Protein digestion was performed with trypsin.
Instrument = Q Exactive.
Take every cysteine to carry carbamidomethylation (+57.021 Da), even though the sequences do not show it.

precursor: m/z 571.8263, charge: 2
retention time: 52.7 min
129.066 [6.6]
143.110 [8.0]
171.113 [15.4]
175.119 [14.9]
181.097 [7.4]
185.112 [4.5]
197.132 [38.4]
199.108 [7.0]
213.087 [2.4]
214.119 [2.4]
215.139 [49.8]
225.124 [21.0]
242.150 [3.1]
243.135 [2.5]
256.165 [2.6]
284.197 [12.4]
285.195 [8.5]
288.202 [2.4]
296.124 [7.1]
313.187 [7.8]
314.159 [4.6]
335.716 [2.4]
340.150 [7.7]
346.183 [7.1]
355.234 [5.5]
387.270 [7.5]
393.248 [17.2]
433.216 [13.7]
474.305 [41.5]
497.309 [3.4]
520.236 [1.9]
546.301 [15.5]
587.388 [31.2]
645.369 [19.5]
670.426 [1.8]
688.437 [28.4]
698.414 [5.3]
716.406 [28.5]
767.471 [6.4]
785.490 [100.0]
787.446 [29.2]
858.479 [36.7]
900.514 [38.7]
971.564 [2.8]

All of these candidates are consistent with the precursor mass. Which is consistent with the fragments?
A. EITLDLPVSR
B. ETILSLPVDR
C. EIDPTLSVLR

C
Match counts for b and y ions: 3 for A, 1 for B and 10 for C.

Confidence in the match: very high
Interpreted peaks: y(1) at 175.119; y(2) at 288.202; y(3) at 387.270; y(4) at 474.305; y(5) at 587.388; y(6) at 688.437; y(7) at 785.490; y(7)++ at 393.248; y(8) at 900.514; b(2) at 243.135; y(5)-H2O++ at 285.195; y(6)-H2O at 670.426; y(6)-H2O++ at 335.716; y(7)-H2O at 767.471; b(2)-H2O at 225.124; b(3)-H2O at 340.150; a(2) at 215.139; internal-PT-H2O at 181.097; internal-PT at 199.108; internal-DP at 213.087
Probable second peptide in the scan: GLIAAAVLSGNR (2+), giving b(2) at 171.113; b(3) at 284.197; y(3) at 346.183; b(4) at 355.234; y(4) at 433.216; b(6) at 497.309; y(5) at 546.301; y(6) at 645.369; y(7) at 716.406; y(8) at 787.446; y(9) at 858.479; y(10) at 971.564